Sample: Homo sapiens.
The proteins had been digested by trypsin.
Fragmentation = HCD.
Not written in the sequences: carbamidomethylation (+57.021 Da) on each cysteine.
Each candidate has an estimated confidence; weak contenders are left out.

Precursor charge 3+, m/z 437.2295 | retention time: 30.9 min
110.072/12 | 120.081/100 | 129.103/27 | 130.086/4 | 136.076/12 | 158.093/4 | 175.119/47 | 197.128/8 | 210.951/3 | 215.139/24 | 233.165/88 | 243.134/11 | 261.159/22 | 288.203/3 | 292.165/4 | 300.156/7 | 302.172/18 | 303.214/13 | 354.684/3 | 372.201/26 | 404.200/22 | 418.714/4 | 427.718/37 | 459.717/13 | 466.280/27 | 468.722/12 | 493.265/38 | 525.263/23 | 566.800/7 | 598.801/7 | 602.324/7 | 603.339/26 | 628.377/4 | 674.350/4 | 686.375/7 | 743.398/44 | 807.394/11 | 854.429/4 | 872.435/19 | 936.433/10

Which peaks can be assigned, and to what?
175.119 y1; 303.214 y2; 466.280 y3; 603.339 y4; 302.172 y4(2+); 807.394 y6; 404.200 y6(2+); 936.433 y7; 468.722 y7(2+); 525.263 y8(2+); 598.801 y9(2+); 261.159 b2; 158.093 y1-NH3; 686.375 y5-CH4SO; 743.398 y6-CH4SO; 372.201 y6-CH4SO(2+); 872.435 y7-CH4SO; 459.717 y7-H2O(2+); 493.265 y8-CH4SO(2+); 566.800 y9-CH4SO(2+); 233.165 a2; 215.139 internal LE-CO; 243.134 internal LE; 292.165 internal YK; 300.156 internal LEG; 110.072 immonium H; 120.081 immonium F; 136.076 immonium Y

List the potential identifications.
LFLEGM[+15.9949]HYKR 99%

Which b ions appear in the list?
b2.